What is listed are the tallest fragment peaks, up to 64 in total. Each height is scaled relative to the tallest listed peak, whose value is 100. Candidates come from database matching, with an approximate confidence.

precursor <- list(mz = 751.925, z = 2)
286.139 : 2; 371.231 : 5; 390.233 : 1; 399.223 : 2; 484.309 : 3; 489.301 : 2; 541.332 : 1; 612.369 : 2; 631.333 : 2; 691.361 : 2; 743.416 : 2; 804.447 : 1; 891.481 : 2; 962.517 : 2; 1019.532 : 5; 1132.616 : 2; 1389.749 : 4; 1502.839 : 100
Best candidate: LKELGASLSDVDKK [99%]
Chemical formula: C65H115N17O23; Calculated monoisotopic mass: 1501.8352 Da; Explained intensity: 98%; Cleavages seen: 10 of 13; Observed mass: 1501.835 Da; Order not fixed by the main ion series: S9-D10, D12-K14
Interpreted peaks: 390.23 y3 | 489.30 y4 | 691.36 y6 | 804.45 y7 | 891.48 y8 | 962.52 y9 | 1019.53 y10 | 1132.62 y11 | 631.33 y12^2 | 1389.75 y13 | 371.23 b3 | 484.31 b4 | 541.33 b5 | 612.37 b6 | 743.42 p-17^2 | 1502.84 p

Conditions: organism=Akkermansia muciniphila ATCC BAA-835. Recorded for this sample: strain: ATCC BAA-835; treatment: monoculture; medium: BHI base medium; material: cell pellet; time: 24 h. Cleaved with trypsin. Mass spectrometer: timsTOF Pro.